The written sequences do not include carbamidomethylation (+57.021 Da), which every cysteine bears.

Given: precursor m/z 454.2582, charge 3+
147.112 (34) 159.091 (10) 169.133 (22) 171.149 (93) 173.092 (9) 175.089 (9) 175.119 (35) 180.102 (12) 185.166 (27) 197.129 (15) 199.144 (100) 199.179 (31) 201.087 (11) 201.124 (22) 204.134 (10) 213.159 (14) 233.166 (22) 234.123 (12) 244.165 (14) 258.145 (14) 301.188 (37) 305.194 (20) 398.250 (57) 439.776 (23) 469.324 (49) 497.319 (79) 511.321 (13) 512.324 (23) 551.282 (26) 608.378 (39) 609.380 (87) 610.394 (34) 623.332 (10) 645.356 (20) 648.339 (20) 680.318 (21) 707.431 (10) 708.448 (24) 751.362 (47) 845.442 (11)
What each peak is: 147.11 y1; 258.15 y2-H2O; 398.25 b3; 469.32 a4; 497.32 b4; 551.28 y4; 610.39 b5; 680.32 y5; 751.36 y6
Candidates, best first:
* RLQVLAEFQEK, 99%
Formula: C61H101N17O18
Monoisotopic mass: 1359.7510 Da
Error: +1.3 ppm
Explained intensity: 31%

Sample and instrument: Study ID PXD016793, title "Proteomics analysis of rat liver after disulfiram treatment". Species of origin: Rattus norvegicus. Conditions of this sample: strain: Sprague-Dawley; material: liver; treatment: disulfiram; dose: 100 mg/kg body weight; medium: standard diet; time: 12 weeks. Proteolytic enzyme: trypsin. The instrument was Q Exactive, and the fragmentation method was HCD.